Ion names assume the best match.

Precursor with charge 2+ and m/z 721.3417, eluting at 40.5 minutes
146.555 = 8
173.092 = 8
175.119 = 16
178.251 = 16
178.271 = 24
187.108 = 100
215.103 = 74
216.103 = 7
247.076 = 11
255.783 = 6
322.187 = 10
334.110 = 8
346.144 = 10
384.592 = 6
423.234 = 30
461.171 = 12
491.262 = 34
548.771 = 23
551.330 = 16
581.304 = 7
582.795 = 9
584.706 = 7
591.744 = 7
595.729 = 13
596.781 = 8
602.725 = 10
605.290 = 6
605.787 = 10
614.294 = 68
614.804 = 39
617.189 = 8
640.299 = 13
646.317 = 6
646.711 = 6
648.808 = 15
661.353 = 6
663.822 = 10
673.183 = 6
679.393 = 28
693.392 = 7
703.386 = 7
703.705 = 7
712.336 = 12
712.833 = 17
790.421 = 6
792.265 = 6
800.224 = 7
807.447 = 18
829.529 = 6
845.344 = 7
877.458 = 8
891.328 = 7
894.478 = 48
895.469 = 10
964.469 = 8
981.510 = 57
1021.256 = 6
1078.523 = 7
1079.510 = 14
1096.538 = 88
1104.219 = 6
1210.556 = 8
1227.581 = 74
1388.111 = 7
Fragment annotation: y1 +R (175.119), y2 +F (322.187), y3 +T (423.234), y4 +K (551.330), y5 +Q (679.393), y6 +Q (807.447), y7 +S (894.478), y8 +S (981.510), y8^2 (491.262), y9 +D (1096.538), y9^2 (548.771), y10 +M (1227.581), y10^2 (614.294), y11^2 +V (663.822), b2 +DV (215.103), b3 +M (346.144), b4 +D (461.171), y6-NH3 (790.421), y7-NH3 (877.458), y9-H2O (1078.523), y9-NH3 (1079.510), y10-NH3 (1210.556), y10-H2O^2 (605.290), a2 (187.108), p-H2O^2 (712.336), p-NH3^2 (712.833), internal MD (247.076), b2 M+1 (216.103)
Top hit: DVMDSSQQKTFR (0.99)
Modified residues: none; Chemical formula: C59H96N18O22S; Mass error: +1.5 ppm; Matched intensity: 71%; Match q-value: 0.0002; Source protein: WD repeat and HMG-box DNA-binding protein 1 (WDHD1, O75717); Position in protein: 122-133; Stretches of unproven order: none

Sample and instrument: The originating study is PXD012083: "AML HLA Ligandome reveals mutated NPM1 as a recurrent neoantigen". The biological material was derived from Homo sapiens. Experimental condition: clinical group: acute myeloid leukemia; extract: HLA-bound peptides (immunoprecipitation). The peptides went into the measurement without being digested by a protease. Fragmentation type: HCD.